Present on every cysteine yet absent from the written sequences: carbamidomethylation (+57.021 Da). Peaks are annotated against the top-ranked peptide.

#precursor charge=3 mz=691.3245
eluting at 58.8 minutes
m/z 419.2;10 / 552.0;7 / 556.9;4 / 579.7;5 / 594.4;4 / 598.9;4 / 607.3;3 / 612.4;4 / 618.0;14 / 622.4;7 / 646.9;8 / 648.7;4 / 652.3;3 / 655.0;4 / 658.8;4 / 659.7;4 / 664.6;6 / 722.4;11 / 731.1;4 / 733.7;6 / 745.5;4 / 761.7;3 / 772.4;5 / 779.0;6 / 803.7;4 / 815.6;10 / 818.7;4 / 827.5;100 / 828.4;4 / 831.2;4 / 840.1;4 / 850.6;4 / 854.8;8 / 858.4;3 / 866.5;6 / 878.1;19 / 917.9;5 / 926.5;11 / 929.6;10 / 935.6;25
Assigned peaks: b4 = 419.2 | y9++ = 556.9 | y12++ = 722.4 | y13++ = 779.0 | y14++ = 827.5 | y15++ = 878.1 | y7 = 926.5 | y16++ = 935.6
Sequence: DSDTPLSLMSVNHEELER (99%)
Mods: none; Intensity explained: 53%; Bonds covered: 7 of 17; Measured neutral mass: 2070.952 Da; Order taken from the database: D1-S2, S7-M9, S10-V11, N12-R18

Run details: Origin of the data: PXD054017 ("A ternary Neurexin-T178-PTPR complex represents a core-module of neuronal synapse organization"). Species in the dataset: Mus musculus and Rattus norvegicus. The sample: material: brain membrane fraction; genotype: NRX3 knockout; treatment: affinity purification with anti-NRX3; method: Orbitrap Elite, CID top10. Peptides were generated by digestion with trypsin. The spectra were recorded with CID fragmentation. MS2 resolution: low (0.5 m/z tolerance).